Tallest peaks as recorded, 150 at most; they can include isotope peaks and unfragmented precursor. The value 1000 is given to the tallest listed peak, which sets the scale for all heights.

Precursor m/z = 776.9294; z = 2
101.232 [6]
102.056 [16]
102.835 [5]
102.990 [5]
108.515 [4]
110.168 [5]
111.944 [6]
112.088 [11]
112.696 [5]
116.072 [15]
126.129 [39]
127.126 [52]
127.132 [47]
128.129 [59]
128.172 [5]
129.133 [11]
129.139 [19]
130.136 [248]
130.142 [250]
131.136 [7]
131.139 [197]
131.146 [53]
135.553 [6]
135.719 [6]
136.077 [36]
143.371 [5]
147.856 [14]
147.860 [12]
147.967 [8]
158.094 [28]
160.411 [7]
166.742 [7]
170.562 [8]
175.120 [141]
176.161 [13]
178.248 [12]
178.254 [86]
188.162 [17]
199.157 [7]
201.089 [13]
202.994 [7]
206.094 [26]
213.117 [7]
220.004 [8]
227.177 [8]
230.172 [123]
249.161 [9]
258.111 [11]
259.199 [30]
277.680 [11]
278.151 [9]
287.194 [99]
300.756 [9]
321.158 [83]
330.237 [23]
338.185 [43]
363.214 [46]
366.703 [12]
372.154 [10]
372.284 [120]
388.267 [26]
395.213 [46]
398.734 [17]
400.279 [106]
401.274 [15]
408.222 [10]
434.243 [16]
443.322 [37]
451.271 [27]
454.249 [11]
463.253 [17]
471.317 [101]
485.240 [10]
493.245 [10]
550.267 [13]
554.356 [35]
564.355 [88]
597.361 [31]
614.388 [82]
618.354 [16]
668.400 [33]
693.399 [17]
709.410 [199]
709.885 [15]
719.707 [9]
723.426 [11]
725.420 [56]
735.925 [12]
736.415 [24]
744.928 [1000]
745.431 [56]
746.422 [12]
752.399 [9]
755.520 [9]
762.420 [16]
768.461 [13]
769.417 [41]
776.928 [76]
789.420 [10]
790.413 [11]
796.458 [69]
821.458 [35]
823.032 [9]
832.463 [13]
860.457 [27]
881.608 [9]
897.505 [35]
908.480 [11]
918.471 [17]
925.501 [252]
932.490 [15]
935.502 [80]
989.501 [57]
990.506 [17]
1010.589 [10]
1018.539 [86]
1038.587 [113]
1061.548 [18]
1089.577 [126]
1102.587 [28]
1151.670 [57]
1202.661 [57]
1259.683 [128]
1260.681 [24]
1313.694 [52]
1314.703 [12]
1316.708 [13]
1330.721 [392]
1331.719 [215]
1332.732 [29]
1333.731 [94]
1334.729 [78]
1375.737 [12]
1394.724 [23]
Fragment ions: 175.120: y_1 +R, 338.185: y_2 +Y, 451.271: y_3 +I, 564.355: y_4 +I, 693.399: y_5 +E, 821.458: y_7 +GA, 935.502: y_8 +N, 287.194: b_1 +(+229.16)-G, 400.279: b_2 +L, 471.317: b_3 +A, 618.354: b_4 +M(+15.99), 789.420: b_6 +NG, 860.457: b_7 +A, 989.501: b_8 +E, 1102.587: b_9 +I, 158.094: y_1-NH3, 321.158: y_2-NH3, 434.243: y_3-NH3, 746.422: y_6-H2O, 918.471: y_8-NH3, 1018.539: y_9-CH4SO, 1089.577: y_10-CH4SO, 1202.661: y_11-CH4SO, 554.356: b_4-CH4SO, 668.400: b_5-CH4SO, 725.420: b_6-CH4SO, 796.458: b_7-CH4SO, 925.501: b_8-CH4SO, 1038.587: b_9-CH4SO, 1151.670: b_10-CH4SO, 259.199: a_1, 372.284: a_2, 443.322: a_3, 832.463: a_7, 744.928: precursor-CH4SO^2, 776.928: precursor^2, 258.111: int(GAE), 372.154: int(NGAE), 102.056: immonium E, 112.088: immonium R-NH3, 136.077: immonium Y, 230.172: whole tag, 126.129: reporter, 127.126: reporter, 127.132: reporter, 128.129: reporter, 129.133: reporter, 129.139: reporter, 130.136: reporter, 130.142: reporter, 131.136: reporter, 131.139: reporter, 131.146: reporter, 745.431: precursor-CH4SO^2+i, 990.506: b_8+i
Possible sequences: {"(+229.16)-GLAM(+15.99)NGAEIIYR": "99%"}
Error: +10.3 ppm | Explained intensity: 66% | Bonds covered: 11 of 11 | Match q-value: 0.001 | Source protein: Nitrilase/cyanide hydratase and apolipoprotein N-acyltransferase (Dhaf_0304, B8G0V2) | Position in protein: 190-201 | Neutral mass: 1551.844 Da | Stretches of unproven order: none

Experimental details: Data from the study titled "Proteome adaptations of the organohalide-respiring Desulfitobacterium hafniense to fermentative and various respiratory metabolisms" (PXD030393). Taxonomy: Desulfitobacterium hafniense DCB-2. Sample conditions: strain: DCB-2; material: cells; extract: OFF-Gel peptide fraction; fraction: 08. enzyme=trypsin. Peptides were fragmented with HCD and the spectra were recorded on Orbitrap Fusion Lumos.